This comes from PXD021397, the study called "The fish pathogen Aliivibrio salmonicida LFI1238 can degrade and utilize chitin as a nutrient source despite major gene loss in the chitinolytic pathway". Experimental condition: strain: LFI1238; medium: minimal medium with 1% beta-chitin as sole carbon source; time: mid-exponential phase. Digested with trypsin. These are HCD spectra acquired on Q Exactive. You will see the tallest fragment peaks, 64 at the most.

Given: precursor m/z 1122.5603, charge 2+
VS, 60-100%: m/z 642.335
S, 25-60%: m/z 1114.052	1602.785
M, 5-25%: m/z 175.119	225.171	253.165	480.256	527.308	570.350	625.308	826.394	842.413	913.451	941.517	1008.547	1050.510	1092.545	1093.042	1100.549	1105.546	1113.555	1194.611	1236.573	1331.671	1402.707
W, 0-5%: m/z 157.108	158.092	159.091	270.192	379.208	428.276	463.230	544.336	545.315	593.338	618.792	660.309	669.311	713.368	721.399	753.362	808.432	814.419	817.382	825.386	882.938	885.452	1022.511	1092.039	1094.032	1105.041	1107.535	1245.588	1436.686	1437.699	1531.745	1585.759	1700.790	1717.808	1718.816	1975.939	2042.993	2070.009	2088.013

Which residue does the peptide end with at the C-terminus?
Arginine [R].

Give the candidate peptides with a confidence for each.
RLWADAEAHGETVSQITGFR
Certainty: confident

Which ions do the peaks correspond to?
157.108 y1-H2O | 158.092 y1-NH3 | 159.091 W immonium | 175.119 y1 | 253.165 b2-NH3 | 270.192 b2 | 379.208 y3 | 428.276 a3 | 463.230 y4-NH3 | 480.256 y4 | 527.308 b4 | 593.338 y5 | 618.792 b11 2+ | 625.308 b5-NH3 | 642.335 b5 | 660.309 b12-H2O 2+ | 669.311 b12 2+ | 713.368 b6 | 721.399 y6 | 753.362 b14-H2O 2+ | 808.432 y7 | 814.419 a7 | 817.382 b15-H2O 2+ | 825.386 b7-NH3 | 826.394 b15 2+ | 842.413 b7 | 882.938 b16 2+ | 885.452 a8 | 913.451 b8 | 1008.547 y9 | 1022.511 a9 | 1050.510 b9 | 1107.535 b10 | 1113.555 precursor-H2O 2+ | 1114.052 precursor-NH3 2+ | 1194.611 y11 | 1236.573 b11 | 1331.671 y12 | 1402.707 y13 | 1436.686 b13 | 1437.699 b13 M+1 | 1531.745 y14 | 1585.759 y15-NH3 | 1602.785 y15 | 1700.790 y16-NH3 | 1717.808 y16 | 1718.816 y16 M+1 | 2070.009 b19 | 2088.013 y19

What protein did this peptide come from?
ADP-L-glycero-D-manno-heptose-6-epimerase (hldD, B6EPB6), residues 152 to 171.

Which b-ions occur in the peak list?
b2, b4, b5, b6, b7, b8, b9, b10, b11, b12, b13, b15, b16 and b19.